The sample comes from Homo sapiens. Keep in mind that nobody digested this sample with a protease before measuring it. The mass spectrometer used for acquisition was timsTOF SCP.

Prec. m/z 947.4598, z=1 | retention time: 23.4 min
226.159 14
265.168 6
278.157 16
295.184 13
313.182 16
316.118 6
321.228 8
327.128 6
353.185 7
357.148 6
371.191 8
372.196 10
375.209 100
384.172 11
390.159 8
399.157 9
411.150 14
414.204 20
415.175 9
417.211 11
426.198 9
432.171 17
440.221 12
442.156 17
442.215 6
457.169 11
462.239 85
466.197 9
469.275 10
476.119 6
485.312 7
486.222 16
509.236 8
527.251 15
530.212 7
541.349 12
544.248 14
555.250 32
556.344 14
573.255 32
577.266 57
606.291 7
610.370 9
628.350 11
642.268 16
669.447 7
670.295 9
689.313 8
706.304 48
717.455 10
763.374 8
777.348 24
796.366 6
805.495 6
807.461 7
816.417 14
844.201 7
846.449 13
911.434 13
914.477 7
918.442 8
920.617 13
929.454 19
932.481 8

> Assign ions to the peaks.
y3 375.209 | y4 462.239 | y5 577.266 | y6 706.304 | b6 573.255 | b6-H2O 555.250 | y7 777.348 | prec-H2O 929.454 | b5 486.222 | y2 278.157 | int. PK 226.159 | b7 670.295 | b4 371.191 | b4-H2O 353.185 | int. AED 316.118

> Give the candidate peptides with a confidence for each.
- GLAEDSPKM (99%)

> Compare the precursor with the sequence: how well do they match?
Theoretical m/z 947.4503; mass error +10.1 ppm.

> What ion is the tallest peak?
At m/z 375.209: y3, corresponding to the last 3 residues (PKM), charge 1+.